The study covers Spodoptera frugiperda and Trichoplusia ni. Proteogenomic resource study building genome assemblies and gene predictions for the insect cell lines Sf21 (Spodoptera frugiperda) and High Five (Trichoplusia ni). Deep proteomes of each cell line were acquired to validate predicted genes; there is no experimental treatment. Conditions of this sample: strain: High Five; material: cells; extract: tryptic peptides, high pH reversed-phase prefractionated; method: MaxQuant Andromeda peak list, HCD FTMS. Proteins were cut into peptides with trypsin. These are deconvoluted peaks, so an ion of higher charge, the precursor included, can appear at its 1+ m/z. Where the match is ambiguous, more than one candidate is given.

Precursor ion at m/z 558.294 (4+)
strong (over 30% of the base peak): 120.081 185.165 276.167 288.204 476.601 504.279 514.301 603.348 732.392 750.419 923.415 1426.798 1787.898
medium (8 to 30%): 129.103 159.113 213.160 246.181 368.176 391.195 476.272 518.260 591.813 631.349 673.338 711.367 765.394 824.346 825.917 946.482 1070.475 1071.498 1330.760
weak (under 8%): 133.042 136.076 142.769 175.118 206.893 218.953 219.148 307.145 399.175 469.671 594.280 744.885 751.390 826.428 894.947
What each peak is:
- immonium F, 120.081
- y1, 175.118
- a2, 185.165
- b2, 213.160
- y2, 288.204
- internal-VMH, 368.176
- y4, 518.260
- y5, 631.349
- y18 3+, 673.338
- y6, 732.392
- y15 2+, 825.917
- y8, 946.482
- y16, 1787.898
Proposed peptide: VLVMHGGLFSKDDVTLDDIR - 0.90
Chemical formula: C98H160N26O31S | Calculated mass: 2229.1464 Da | Matched intensity: 35% | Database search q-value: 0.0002